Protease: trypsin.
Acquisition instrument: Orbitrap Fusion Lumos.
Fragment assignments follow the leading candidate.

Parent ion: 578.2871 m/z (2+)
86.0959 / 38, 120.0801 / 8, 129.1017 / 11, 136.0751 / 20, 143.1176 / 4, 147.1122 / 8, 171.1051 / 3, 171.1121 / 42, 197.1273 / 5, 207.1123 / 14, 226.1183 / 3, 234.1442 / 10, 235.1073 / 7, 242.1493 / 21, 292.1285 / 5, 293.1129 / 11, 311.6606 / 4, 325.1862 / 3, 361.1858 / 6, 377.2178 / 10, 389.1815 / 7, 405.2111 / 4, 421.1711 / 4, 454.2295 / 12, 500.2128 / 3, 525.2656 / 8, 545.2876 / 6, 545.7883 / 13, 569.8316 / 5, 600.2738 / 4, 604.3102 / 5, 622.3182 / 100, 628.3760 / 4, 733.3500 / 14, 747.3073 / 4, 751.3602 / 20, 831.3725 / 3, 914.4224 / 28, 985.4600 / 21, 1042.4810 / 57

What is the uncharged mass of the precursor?
From (m/z − 1.00728) × 2 we get 1154.560 Da.

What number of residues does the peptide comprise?
11 residues.

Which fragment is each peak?
y1+ +K 147.1122 | y2+ +S 234.1442 | y4+ +GY 454.2295 | y5+ +A 525.2656 | y6+ +P 622.3182 | y6++ 311.6606 | y7+ +E 751.3602 | y8+ +Y 914.4224 | y9+ +A 985.4600 | y10+ +G 1042.4810 | b2+ +IG 171.1121 | b3+ +A 242.1493 | b4+ +Y 405.2111 | y1-H2O+ 129.1017 | y6-H2O+ 604.3102 | y7-H2O+ 733.3500 | a2+ 143.1176 | a4+ 377.2178 | int. AY-CO 207.1123 | int. PAG 226.1183 | int. AY 235.1073 | int. GAY 292.1285 | int. YE 293.1129 | int. PAGY 389.1815 | int. GAYE 421.1711 | imm(L/I) 86.0959 | imm(Y) 136.0751

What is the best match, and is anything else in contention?
IGAYEPAGYSK (99%)